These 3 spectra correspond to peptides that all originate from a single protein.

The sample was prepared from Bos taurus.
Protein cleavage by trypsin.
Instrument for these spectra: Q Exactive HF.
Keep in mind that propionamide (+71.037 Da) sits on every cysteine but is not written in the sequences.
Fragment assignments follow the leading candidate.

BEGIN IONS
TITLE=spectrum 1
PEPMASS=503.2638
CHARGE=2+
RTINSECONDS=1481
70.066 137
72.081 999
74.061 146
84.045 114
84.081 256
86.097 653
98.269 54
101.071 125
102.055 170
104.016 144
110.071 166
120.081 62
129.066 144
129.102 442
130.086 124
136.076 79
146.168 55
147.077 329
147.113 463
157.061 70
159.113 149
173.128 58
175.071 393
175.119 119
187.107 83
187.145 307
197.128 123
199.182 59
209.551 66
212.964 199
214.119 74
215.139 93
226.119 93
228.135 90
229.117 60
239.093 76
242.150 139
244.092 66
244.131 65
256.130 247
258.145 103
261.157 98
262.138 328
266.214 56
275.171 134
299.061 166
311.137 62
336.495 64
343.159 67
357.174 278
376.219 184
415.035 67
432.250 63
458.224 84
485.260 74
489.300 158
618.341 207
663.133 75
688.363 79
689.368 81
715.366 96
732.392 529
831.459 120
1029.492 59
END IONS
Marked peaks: y1 at 147.11, y2 at 275.17, y3 at 376.22, y4 at 489.30, y5 at 618.34, y6 at 732.39, y7 at 831.46, b2 at 175.07, y1-H2O at 129.10, y1-NH3 at 130.09, y2-NH3 at 258.15, y6-NH3 at 715.37, b2-H2O at 157.06, b3-H2O at 256.13, a2 at 147.08, internal SV-CO at 159.11, internal SV at 187.11, internal LT-CO at 187.15, internal LT-H2O at 197.13, internal VN at 214.12, internal LT at 215.14, internal NE at 244.09, internal VNE at 343.16, internal NEL at 357.17, internal NELT at 458.22, Imm-V at 72.08, Imm-T at 74.06, Imm-E-H2O at 84.05, Imm-K-NH3 at 84.08, Imm-L/I at 86.10, Imm-Q at 101.07, Imm-E at 102.06
Peptide: SSVNELTQK
Certainty: 99%
Lower-ranked matches: none found

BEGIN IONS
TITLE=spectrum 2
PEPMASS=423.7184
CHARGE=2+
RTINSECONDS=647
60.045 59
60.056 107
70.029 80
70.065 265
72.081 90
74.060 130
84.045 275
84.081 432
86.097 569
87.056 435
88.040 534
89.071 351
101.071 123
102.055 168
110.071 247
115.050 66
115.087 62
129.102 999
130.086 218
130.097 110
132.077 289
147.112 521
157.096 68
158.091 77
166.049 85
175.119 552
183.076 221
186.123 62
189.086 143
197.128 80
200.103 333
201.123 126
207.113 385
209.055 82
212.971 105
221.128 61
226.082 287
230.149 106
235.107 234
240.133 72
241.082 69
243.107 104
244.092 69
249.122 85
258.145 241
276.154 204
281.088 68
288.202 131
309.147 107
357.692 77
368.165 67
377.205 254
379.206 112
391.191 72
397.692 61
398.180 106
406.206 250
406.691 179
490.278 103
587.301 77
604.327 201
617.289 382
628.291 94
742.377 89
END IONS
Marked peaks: y1 at 147.11, y2 at 276.15, y3 at 377.21, y4 at 490.28, y5 at 604.33, b2 at 243.11, y1-H2O at 129.10, y1-NH3 at 130.09, y2-H2O at 258.15, y5-NH3 at 587.30, y6-H2O++ at 357.69, b2-NH3 at 226.08, a1 at 87.06, Imm-T at 74.06, Imm-E-H2O at 84.05, Imm-K-NH3 at 84.08, Imm-L/I at 86.10, Imm-Q at 101.07, Imm-E at 102.06
Peptide: NQNLTEK
Certainty: 98%
Lower-ranked matches: none found

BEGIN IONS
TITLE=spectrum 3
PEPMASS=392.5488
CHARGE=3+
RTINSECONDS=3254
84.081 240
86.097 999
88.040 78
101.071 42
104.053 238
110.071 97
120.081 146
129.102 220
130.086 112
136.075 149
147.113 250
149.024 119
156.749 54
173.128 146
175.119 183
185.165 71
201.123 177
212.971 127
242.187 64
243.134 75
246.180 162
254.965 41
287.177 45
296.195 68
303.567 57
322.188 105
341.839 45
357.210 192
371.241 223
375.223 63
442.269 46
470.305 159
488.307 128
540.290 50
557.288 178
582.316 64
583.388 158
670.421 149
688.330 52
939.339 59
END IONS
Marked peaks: y1 at 147.11, y2 at 246.18, y3 at 375.22, y4 at 488.31, b2 at 242.19, b4 at 442.27, b5 at 557.29, b6 at 688.33, y1-H2O at 129.10, y1-NH3 at 130.09, y3-H2O at 357.21, y4-H2O at 470.31, internal LE at 243.13, Imm-K-NH3 at 84.08, Imm-L/I at 86.10, Imm-D at 88.04, Imm-M at 104.05
Peptide: KLEADMLEVK
Certainty: 99%
Lower-ranked matches: none found

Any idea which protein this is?
Early endosome antigen 1 (EEA1, A0AAA9T7M1).

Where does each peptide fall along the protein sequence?
SSVNELTQK (350-358), NQNLTEK (359-365), KLEADMLEVK (789-798).

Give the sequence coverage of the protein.
Of the 1466 residues in the protein, the peptides cover 26, or 2%.